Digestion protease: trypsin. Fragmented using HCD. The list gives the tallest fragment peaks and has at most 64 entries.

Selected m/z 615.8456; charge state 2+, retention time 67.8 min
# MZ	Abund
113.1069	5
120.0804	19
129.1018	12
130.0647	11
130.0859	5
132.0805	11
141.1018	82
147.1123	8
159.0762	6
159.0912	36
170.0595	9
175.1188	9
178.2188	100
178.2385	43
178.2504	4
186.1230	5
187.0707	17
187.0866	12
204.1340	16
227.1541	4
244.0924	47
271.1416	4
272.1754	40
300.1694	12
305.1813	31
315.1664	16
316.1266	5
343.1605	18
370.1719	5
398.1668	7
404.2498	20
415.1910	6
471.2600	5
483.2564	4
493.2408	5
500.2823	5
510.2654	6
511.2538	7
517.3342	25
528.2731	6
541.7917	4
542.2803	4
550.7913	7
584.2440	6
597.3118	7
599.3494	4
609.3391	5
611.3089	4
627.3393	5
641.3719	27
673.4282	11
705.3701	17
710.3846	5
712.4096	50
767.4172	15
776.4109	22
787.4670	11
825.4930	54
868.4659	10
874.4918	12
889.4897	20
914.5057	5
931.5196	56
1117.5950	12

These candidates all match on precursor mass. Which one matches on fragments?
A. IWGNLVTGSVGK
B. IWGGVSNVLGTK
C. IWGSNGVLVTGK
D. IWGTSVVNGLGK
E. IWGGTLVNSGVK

C = IWGSNGVLVTGK. Matched b and y ions by option: 6 for A, 7 for B, 11 for C, 6 for D and 5 for E.

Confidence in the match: secure
Fragment annotation: y1-H2O = 129.1018, y1-NH3 = 130.0859, y1 = 147.1123, Imm-W = 159.0912, y2-H2O = 186.1230, y2 = 204.1340, int(NGV) = 271.1416, a2 = 272.1754, b2 = 300.1694, y3 = 305.1813, int(GSNG) = 316.1266, y4 = 404.2498, y5 = 517.3342, y11-NH3(2+) = 550.7913, y7 = 673.4282, y8 = 787.4670, y9 = 874.4918, y10 = 931.5196, y11 = 1117.5950